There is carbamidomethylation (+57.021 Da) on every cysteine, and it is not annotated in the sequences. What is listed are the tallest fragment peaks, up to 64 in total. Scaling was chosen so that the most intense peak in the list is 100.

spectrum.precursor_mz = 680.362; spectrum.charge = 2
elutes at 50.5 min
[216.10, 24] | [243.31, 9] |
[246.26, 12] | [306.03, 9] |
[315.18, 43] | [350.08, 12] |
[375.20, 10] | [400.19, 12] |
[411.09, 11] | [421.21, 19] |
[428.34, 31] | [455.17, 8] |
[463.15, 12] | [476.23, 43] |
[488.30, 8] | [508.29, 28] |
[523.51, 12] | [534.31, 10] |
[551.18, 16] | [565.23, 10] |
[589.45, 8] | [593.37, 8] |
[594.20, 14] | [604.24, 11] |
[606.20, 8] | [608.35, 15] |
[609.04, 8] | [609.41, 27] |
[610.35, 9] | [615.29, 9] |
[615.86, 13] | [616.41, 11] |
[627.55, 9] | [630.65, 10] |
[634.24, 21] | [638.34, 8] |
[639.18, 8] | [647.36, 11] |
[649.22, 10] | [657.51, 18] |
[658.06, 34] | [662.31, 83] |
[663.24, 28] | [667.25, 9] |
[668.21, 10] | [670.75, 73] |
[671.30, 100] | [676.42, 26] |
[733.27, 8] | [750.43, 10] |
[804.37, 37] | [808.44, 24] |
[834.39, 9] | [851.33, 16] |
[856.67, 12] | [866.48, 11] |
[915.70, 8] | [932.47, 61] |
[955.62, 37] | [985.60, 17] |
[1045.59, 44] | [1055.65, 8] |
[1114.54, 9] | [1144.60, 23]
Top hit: SQVIQQSITEAR - confident, 99%
Mods: none
Elemental formula: C56H98N18O21
Monoisotopic mass: 1358.7154 Da
Intensity explained: 41%
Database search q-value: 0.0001
Organism: Prymnesium parvum
Order not shown by the fragments: S1-Q2, A11-R12
Assignments:
[216.10, 24] (b(2)) | [243.31, 9] (unassigned) |
[246.26, 12] (y(2)) | [306.03, 9] (unassigned) |
[315.18, 43] (b(3)) | [350.08, 12] (unassigned) |
[375.20, 10] (y(3)) | [400.19, 12] (a(4)) |
[411.09, 11] (unassigned) | [421.21, 19] (unassigned) |
[428.34, 31] (b(4)) | [455.17, 8] (unassigned) |
[463.15, 12] (unassigned) | [476.23, 43] (y(4)) |
[488.30, 8] (unassigned) | [508.29, 28] (unassigned) |
[523.51, 12] (y(9)²⁺) | [534.31, 10] (unassigned) |
[551.18, 16] (unassigned) | [565.23, 10] (unassigned) |
[589.45, 8] (y(5)) | [593.37, 8] (unassigned) |
[594.20, 14] (unassigned) | [604.24, 11] (unassigned) |
[606.20, 8] (unassigned) | [608.35, 15] (unassigned) |
[609.04, 8] (unassigned) | [609.41, 27] (unassigned) |
[610.35, 9] (unassigned) | [615.29, 9] (unassigned) |
[615.86, 13] (unassigned) | [616.41, 11] (unassigned) |
[627.55, 9] (unassigned) | [630.65, 10] (unassigned) |
[634.24, 21] (unassigned) | [638.34, 8] (unassigned) |
[639.18, 8] (unassigned) | [647.36, 11] (unassigned) |
[649.22, 10] (unassigned) | [657.51, 18] (unassigned) |
[658.06, 34] (unassigned) | [662.31, 83] (unassigned) |
[663.24, 28] (unassigned) | [667.25, 9] (unassigned) |
[668.21, 10] (unassigned) | [670.75, 73] (unassigned) |
[671.30, 100] (precursor-H2O²⁺) | [676.42, 26] (y(6)) |
[733.27, 8] (unassigned) | [750.43, 10] (unassigned) |
[804.37, 37] (y(7)) | [808.44, 24] (unassigned) |
[834.39, 9] (unassigned) | [851.33, 16] (unassigned) |
[856.67, 12] (unassigned) | [866.48, 11] (b(8)-H2O) |
[915.70, 8] (unassigned) | [932.47, 61] (y(8)) |
[955.62, 37] (unassigned) | [985.60, 17] (b(9)) |
[1045.59, 44] (y(9)) | [1055.65, 8] (unassigned) |
[1114.54, 9] (b(10)) | [1144.60, 23] (y(10))

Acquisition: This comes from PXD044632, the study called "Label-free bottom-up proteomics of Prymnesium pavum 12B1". The sample under study is from Prymnesium parvum. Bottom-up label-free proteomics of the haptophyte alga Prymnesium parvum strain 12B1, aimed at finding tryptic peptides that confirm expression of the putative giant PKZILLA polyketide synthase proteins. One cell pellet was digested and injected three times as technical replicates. Conditions of this sample: strain: 12B1; material: lyophilized cell pellet; extract: tryptic peptides (urea/SDS lysate). Proteolysis: trypsin. MS instrument: Orbitrap Fusion | fragmentation: CID. The fragment scans are low resolution (about ±0.5 m/z).